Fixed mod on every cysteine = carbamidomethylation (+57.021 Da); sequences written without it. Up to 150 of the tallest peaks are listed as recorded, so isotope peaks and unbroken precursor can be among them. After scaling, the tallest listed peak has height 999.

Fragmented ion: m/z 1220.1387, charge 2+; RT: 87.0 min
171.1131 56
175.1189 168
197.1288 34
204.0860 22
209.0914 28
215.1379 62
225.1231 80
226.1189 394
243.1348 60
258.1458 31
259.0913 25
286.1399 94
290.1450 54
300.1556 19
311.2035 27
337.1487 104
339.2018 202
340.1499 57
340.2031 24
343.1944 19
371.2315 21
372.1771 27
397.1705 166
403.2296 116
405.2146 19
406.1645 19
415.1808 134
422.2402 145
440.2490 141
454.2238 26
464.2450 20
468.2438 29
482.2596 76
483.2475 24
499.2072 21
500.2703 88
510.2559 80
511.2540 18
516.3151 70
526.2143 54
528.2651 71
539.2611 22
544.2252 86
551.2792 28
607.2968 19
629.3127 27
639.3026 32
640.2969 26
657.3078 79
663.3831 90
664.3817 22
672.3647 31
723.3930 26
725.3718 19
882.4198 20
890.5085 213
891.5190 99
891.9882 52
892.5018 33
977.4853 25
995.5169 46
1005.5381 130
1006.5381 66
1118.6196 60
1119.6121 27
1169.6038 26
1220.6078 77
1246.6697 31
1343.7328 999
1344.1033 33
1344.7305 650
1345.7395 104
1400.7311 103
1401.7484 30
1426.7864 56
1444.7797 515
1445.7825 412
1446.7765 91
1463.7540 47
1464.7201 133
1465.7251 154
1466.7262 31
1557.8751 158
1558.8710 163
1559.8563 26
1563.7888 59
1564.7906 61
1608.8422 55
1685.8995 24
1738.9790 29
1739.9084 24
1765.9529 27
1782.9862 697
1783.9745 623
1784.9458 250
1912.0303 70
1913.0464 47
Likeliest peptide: ELDGLEPQITPQIDNLFIIDR, 0.99
Elemental formula: C109H175N27O36; Calculated monoisotopic mass: 2438.2693 Da; Error: -2.6 ppm; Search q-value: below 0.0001; Order taken from the database: E1-L2, D3-G4, N15-L16
Peak assignments: 1343.7328 y11, 1782.9862 y15, 1344.7305 y11 M+1, 1783.9745 y15 M+1, 1444.7797 y12, 1445.7825 y12 M+1, 226.1189 internal PQ, 890.5085 y7, 339.2018 internal PQI, 175.1189 y1, 397.1705 b4-H2O, 1558.8710 y13 M+1, 1557.8751 y13, 440.2490 internal PQIT, 415.1808 b4, 1005.5381 y8, 403.2296 y3, 1345.7395 y11 M+2, 891.5190 y7 M+1, 286.1399 internal LDG, 1446.7765 y12 M+2, 663.3831 y5, 500.2703 a5, 225.1231 b2-H2O, 510.2559 b5-H2O, 657.3078 b6, 528.2651 b5, 516.3151 y4, 1912.0303 y16, 1006.5381 y8 M+1, 215.1379 a2, 243.1348 b2, 1118.6196 y9, 340.1499 b3-H2O, 171.1131 internal GL, 1426.7864 y12-H2O, 290.1450 y2, 891.9882 y15++, 1913.0464 y16 M+1, 995.5169 b9, 639.3026 b6-H2O, 1246.6697 y10, 672.3647 y11++, 468.2438 internal LEPQ, 1765.9529 y15-NH3, 629.3127 a6, 977.4853 b9-H2O, 1685.8995 y14, 340.2031 internal PQI M+1, 664.3817 y5 M+1, 882.4198 b8, 300.1556 internal GLE, 343.1944 internal QIT

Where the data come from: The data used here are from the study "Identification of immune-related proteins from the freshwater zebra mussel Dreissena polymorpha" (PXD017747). The sample comes from Dreissena polymorpha. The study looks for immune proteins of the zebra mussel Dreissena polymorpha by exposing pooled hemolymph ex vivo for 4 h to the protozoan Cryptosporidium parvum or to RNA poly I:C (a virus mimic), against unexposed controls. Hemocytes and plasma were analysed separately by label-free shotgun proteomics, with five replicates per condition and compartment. The digest was prepared with trypsin. Note that the instrument was Q Exactive HF.